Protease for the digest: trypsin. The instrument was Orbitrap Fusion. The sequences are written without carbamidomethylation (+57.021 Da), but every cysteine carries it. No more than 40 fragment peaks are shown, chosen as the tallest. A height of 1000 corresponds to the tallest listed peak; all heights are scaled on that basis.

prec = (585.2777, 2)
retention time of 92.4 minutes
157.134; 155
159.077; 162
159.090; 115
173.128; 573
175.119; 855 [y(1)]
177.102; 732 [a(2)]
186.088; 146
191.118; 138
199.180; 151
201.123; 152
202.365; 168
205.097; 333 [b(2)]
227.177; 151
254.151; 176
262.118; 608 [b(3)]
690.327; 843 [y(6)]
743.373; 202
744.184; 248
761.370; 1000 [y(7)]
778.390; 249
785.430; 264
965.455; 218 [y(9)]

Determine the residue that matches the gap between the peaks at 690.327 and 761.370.
A gap of 71.043 fits alanine (A), residue mass 71.037.

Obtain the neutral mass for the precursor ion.
The expression (m/z − 1.00728) × 2 evaluates to 1168.541 Da.

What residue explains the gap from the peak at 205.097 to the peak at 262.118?
A difference of 57.021 is observed; it matches glycine (G), residue mass 57.021.

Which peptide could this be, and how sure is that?
  GFGFAGSSFHR (0.99)

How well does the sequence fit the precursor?
Error in ppm: -0.5 (calculated m/z 585.2780).